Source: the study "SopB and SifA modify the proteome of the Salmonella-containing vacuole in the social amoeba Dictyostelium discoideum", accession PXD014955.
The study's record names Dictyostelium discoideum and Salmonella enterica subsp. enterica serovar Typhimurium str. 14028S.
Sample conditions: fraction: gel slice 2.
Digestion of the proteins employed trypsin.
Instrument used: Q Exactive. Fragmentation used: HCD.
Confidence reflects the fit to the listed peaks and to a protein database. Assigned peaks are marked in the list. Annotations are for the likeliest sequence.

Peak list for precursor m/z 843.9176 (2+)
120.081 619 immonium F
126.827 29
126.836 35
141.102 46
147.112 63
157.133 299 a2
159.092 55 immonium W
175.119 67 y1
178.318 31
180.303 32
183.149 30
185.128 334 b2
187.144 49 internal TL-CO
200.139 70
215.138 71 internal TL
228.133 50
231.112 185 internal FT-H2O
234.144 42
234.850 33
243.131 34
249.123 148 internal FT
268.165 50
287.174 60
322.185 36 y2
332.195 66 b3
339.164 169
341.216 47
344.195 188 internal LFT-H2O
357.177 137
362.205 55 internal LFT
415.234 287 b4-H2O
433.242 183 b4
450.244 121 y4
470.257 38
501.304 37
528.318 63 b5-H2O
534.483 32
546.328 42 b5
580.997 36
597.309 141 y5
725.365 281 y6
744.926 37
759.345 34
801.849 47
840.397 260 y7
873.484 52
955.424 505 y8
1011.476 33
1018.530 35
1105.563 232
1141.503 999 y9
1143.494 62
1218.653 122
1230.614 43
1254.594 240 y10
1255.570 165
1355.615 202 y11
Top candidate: ALFTLWDDQFGAFR [99%]
PTMs: none; Elemental formula: C81H111N19O21; Matched intensity: 74%; Backbone bonds with an ion: 11 of 13; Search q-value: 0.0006; Protein match: Dynein heavy chain, cytoplasmic (dhcA, P34036); Position in protein: 470-483; Organism: Dictyostelium discoideum; Precursor neutral mass: 1685.821 Da; Stretches of unproven order: A1-L2, G11-A12